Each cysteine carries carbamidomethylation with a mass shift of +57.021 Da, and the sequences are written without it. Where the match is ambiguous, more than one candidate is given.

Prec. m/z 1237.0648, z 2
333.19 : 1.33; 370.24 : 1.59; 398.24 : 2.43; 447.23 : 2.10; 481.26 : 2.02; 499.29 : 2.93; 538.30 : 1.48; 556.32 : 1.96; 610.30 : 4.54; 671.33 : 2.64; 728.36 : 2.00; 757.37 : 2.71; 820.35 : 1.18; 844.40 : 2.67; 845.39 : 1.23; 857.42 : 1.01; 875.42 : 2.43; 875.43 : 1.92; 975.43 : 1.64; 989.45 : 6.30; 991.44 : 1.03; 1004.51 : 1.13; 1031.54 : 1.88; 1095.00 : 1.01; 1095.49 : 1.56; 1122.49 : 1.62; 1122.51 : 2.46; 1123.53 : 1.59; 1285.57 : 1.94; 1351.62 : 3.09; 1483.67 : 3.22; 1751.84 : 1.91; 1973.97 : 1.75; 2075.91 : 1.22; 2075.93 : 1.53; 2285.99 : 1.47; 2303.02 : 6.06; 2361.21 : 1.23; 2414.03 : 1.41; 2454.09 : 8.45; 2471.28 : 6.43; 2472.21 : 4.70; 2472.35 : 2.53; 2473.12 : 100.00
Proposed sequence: VANITGN[+0.9840]GFDPTYFMSFYNWK
Confidence: almost certain
Other possibilities: none close
Molecular formula: C117H157N25O33S
Monoisotopic mass: 2472.1096 Da
Precursor mass error: +2.2 ppm
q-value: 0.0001
Neutral mass: 2472.115 Da
Residues whose order the peaks leave open: V1-A2, P11-T12, W20-K21
Marked peaks:
333.19  y2 +WK
447.23  y3 +N
610.30  y4 +Y
757.37  y5 +F
844.40  y6 +S
975.43  y7 +M
1122.51  y8 +F
1285.57  y9 +Y
1483.67  y11 +PT
2075.91  y17
1095.00  y18 2+ +I
2303.02  y19 +N
398.24  b4
499.29  b5 +T
556.32  b6 +G
671.33  b7 +N[+0.9840]
728.36  b8 +G
875.43  b9 +F
1351.62  b13
2285.99  y19-NH3
538.30  b6-H2O
857.42  b9-H2O
370.24  a4
2473.12  prec
1095.49  y18 2+ M+1

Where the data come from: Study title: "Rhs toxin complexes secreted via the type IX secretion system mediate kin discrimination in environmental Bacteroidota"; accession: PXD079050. Material from Chryseobacterium nematophagum was analysed. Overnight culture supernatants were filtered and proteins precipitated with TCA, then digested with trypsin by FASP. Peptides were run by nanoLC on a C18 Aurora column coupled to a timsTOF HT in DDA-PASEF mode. For digestion, trypsin was used. MS used: timsTOF HT.